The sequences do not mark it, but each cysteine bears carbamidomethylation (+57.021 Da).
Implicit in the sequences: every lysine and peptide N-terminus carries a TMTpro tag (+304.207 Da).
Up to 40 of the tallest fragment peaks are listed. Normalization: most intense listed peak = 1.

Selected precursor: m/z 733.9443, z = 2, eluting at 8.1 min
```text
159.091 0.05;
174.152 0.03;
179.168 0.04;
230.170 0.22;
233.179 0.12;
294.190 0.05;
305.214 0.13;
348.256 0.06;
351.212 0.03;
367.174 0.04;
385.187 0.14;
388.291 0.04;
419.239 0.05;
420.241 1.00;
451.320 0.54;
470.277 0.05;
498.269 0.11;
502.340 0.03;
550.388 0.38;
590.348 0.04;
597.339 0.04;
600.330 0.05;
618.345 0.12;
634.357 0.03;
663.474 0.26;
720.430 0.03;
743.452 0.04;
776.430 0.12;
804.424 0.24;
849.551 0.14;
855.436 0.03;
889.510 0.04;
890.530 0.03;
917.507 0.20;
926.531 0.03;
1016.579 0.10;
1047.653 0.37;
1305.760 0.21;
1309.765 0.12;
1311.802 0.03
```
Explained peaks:
451.320 y1 +K
550.388 y2 +V
663.474 y3 +I
849.551 y4 +W
1047.653 y6 +PT
420.241 b1 +D
618.345 b3 +PT
804.424 b4 +W
917.507 b5 +I
1016.579 b6 +V
600.330 b3-H2O
590.348 a3
776.430 a4
889.510 a5
367.174 int PTW-H2O
385.187 int PTW
498.269 int PTWI
597.339 int PTWIV
159.091 imm. W
305.214 whole tag
Interpretation: DPTWIVK
Match confidence: 99%
Mods: only the fixed ones; Theoretical neutral mass: 1465.8790 Da; Explained intensity: 76%; Bond coverage: 5 of 6; Source protein: Neuronal cell adhesion molecule (NRCAM, Q92823); Protein positions: 544-550; Precursor neutral mass: 1465.874 Da; Order taken from the database: P2-T3

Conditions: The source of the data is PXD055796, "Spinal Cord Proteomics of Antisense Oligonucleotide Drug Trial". Sample source (organism): Homo sapiens. Recorded for this sample: run type: fraction series; material: spinal cord tissue; extract: high-pH reversed-phase peptide fraction; fraction: 06. The proteins were cleaved with trypsin. Acquisition: HCD on Orbitrap Astral.